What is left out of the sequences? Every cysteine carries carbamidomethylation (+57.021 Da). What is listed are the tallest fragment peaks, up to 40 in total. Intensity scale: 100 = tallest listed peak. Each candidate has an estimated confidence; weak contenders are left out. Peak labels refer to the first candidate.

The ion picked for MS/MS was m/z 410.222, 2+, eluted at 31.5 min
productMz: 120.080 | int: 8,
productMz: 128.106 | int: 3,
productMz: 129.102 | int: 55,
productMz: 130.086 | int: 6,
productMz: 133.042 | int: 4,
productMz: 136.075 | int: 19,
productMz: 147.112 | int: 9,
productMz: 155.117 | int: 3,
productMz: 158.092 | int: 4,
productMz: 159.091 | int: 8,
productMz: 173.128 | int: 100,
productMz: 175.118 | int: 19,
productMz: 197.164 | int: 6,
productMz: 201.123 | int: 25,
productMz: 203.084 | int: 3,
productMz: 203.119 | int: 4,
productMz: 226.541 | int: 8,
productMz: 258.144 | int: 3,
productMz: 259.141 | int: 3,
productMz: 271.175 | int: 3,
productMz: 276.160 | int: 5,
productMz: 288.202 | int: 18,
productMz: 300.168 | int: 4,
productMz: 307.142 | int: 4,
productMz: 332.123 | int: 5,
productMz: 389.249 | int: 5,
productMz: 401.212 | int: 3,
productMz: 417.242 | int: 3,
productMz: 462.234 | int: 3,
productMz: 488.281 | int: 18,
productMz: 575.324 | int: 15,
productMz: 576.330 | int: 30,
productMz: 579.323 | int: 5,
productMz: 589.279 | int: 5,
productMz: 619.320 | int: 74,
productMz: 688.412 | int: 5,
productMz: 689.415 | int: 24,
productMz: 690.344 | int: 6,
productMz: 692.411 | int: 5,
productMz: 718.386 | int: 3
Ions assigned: y1 at 175.118; y2 at 288.202; y3 at 417.242; y4 at 488.281; y5 at 619.320; y6 at 718.386; b2 at 201.123; y1-NH3 at 158.092; y2-NH3 at 271.175; a2 at 173.128; p-H2O++ at 401.212; internal MA at 203.084
Suggested sequence: TVMAEIR, 0.99
Mods: none
Calculated mass: 818.4320 Da
Explained intensity: 51%
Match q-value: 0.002
Protein: Pyridoxal 5'-phosphate synthase subunit PdxS (pdxS, H9UEX8)
Residues: 165-171
Protein's organism: Fervidobacterium pennivorans
Neutral mass: 818.429 Da
Order not shown by the fragments: none

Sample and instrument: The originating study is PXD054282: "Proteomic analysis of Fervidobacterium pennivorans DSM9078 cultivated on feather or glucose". The sample comes from Fervidobacterium pennivorans DSM 9078. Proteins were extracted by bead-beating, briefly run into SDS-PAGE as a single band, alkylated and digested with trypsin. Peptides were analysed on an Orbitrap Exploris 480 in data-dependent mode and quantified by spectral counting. Digestion: trypsin. MS instrument: Orbitrap Exploris 480.